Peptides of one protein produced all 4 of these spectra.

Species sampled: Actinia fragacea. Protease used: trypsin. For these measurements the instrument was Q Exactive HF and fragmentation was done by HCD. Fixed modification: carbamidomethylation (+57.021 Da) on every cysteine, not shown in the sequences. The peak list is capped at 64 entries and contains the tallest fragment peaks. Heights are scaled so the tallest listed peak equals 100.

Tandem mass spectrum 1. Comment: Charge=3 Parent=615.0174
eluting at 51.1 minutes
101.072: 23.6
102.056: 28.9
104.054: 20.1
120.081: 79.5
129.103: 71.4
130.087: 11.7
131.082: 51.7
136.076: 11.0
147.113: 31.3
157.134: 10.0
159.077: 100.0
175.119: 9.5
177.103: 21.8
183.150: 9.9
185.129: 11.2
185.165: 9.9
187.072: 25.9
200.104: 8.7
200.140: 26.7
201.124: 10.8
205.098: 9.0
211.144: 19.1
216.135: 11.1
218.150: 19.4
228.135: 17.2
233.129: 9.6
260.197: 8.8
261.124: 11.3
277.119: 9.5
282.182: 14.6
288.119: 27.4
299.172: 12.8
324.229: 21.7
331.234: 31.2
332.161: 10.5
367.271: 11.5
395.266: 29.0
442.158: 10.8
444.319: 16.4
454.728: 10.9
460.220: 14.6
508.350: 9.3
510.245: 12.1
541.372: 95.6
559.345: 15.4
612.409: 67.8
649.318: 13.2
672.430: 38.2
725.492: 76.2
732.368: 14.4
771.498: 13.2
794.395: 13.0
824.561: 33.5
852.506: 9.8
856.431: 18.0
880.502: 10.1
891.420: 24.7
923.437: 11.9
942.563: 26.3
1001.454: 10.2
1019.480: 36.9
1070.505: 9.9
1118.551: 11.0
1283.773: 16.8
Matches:
1. TGEGSKPYAQVIAPLIAK - 99%
Marked peaks: [(101.072, "immonium Q"), (102.056, "immonium E"), (129.103, "y1-H2O"), (130.087, "y1-NH3"), (131.082, "a2"), (136.076, "immonium Y"), (147.113, "y1"), (157.134, "int. IA-CO"), (159.077, "b2"), (183.150, "int. PL-CO"), (185.129, "int. IA"), (187.072, "int. GE"), (200.104, "int. AQ"), (200.140, "y2-H2O"), (201.124, "y2-NH3"), (211.144, "int. PL"), (216.135, "int. SK"), (218.150, "y2"), (228.135, "int. QV"), (233.129, "int. PY-CO"), (261.124, "int. PY"), (282.182, "int. IAP"), (288.119, "b3"), (299.172, "int. AQV"), (324.229, "int. PLI"), (331.234, "y3"), (332.161, "int. PYA"), (395.266, "int. IAPL"), (444.319, "y4"), (460.220, "int. PYAQ"), (510.245, "b10^2+"), (541.372, "y5"), (612.409, "y6"), (725.492, "y7"), (824.561, "y8"), (891.420, "b9"), (1019.480, "b10"), (1118.551, "b11"), (1283.773, "y12")]

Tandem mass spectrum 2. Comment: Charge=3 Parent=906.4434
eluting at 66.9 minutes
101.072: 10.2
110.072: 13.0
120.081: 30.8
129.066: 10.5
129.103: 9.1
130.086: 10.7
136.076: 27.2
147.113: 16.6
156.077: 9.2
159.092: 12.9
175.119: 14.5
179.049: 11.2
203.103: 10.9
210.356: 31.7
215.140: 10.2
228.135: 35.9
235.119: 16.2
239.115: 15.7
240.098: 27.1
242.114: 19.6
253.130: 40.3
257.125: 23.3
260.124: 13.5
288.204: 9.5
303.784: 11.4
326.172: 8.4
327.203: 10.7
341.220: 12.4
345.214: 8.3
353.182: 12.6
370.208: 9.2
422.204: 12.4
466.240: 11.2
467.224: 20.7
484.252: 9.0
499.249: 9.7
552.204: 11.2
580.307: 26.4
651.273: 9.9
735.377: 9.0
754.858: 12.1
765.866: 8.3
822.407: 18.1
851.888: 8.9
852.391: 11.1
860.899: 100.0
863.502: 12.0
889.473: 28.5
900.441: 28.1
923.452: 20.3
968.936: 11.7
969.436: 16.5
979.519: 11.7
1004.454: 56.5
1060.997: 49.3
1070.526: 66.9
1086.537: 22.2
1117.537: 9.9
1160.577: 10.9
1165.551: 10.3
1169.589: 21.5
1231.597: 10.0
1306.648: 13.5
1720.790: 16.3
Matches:
1. QQLNIIATDPDSDHVFTSGFNELR - 99%
Marked peaks: [(101.072, "a1"), (110.072, "immonium H"), (120.081, "immonium F"), (175.119, "y1"), (228.135, "int. LN"), (239.115, "b2-H2O"), (240.098, "b2-NH3"), (257.125, "b2"), (288.204, "y2"), (341.220, "int. LNI"), (353.182, "b3-NH3"), (370.208, "b3"), (466.240, "b4-H2O"), (467.224, "b4-NH3"), (484.252, "b4"), (552.204, "int. PDSDH"), (580.307, "b5-NH3"), (651.273, "int. PDSDHV"), (735.377, "y6"), (754.858, "y13^2+"), (765.866, "b14-H2O^2+"), (822.407, "y7"), (851.888, "y15-H2O^2+"), (852.391, "y15-NH3^2+"), (860.899, "y15^2+"), (900.441, "precursor-H2O^3+"), (923.452, "y8"), (968.936, "y17^2+"), (969.436, "y17^2+ 13C"), (979.519, "b9-H2O"), (1004.454, "y18^2+"), (1060.997, "y19^2+"), (1070.526, "y9"), (1117.537, "y20^2+"), (1165.551, "y21-H2O^2+"), (1169.589, "y10"), (1306.648, "y11"), (1720.790, "y15")]

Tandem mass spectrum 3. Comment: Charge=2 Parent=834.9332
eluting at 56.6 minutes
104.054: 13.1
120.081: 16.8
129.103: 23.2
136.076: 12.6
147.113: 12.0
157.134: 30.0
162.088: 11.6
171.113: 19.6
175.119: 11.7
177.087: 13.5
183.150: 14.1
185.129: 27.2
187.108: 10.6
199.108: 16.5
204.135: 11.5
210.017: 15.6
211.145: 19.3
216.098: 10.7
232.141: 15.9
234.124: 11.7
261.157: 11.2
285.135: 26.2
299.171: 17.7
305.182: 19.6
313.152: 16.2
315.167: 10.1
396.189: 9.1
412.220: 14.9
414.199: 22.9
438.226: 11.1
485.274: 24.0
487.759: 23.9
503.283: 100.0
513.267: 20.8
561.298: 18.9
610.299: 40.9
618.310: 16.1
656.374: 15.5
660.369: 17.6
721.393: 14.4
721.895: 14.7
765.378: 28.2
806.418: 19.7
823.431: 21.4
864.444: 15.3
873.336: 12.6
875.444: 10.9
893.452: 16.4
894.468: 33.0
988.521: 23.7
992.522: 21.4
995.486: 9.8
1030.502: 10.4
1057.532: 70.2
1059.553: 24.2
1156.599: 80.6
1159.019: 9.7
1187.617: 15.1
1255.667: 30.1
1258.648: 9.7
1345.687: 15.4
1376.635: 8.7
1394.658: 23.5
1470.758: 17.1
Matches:
1. TPSQVVYAYVGETVR - 99%
Marked peaks: [(136.076, "immonium Y"), (171.113, "a2"), (175.119, "y1"), (199.108, "b2"), (313.152, "int. PSQ"), (315.167, "int. SQV"), (396.189, "b4-H2O"), (412.220, "y7^2+"), (414.199, "b4"), (485.274, "a5"), (513.267, "b5"), (561.298, "y5"), (660.369, "y6"), (823.431, "y7"), (894.468, "y8"), (1057.532, "y9"), (1156.599, "y10"), (1255.667, "y11"), (1470.758, "y13")]

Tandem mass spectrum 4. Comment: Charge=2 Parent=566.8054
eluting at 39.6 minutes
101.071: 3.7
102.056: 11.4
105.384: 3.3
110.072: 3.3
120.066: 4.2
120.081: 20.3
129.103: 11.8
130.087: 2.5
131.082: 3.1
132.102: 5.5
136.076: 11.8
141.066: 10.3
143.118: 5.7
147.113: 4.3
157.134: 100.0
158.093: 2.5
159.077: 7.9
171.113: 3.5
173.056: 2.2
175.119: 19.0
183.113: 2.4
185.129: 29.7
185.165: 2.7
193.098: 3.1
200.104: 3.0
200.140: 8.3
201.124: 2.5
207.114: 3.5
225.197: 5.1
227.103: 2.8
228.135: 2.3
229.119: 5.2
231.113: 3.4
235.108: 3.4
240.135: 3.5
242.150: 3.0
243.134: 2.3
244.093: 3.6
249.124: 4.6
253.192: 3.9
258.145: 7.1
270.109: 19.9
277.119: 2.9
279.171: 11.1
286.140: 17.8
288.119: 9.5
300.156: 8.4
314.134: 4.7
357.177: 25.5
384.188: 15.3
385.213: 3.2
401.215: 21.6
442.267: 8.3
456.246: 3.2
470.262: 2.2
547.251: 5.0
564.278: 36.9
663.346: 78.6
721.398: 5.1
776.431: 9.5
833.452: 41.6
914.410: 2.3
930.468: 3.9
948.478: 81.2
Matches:
1. AIDGIVYPER - 99%
Marked peaks: [(102.056, "immonium E"), (136.076, "immonium Y"), (143.118, "int. GI-CO"), (157.134, "a2"), (158.093, "y1-NH3"), (171.113, "int. GI"), (173.056, "int. DG"), (175.119, "y1"), (185.129, "b2"), (201.124, "int. ID-CO"), (227.103, "int. PE"), (229.119, "int. ID"), (286.140, "int. IDG"), (300.156, "b3"), (357.177, "b4"), (384.188, "y3-NH3"), (401.215, "y3"), (442.267, "a5"), (470.262, "b5"), (547.251, "y4-NH3"), (564.278, "y4"), (663.346, "y5"), (776.431, "y6"), (833.452, "y7"), (930.468, "y8-H2O"), (948.478, "y8")]

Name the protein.
Uncharacterized protein LOC116307834 (LOC116307834, A0A6P8J886, Actinia tenebrosa).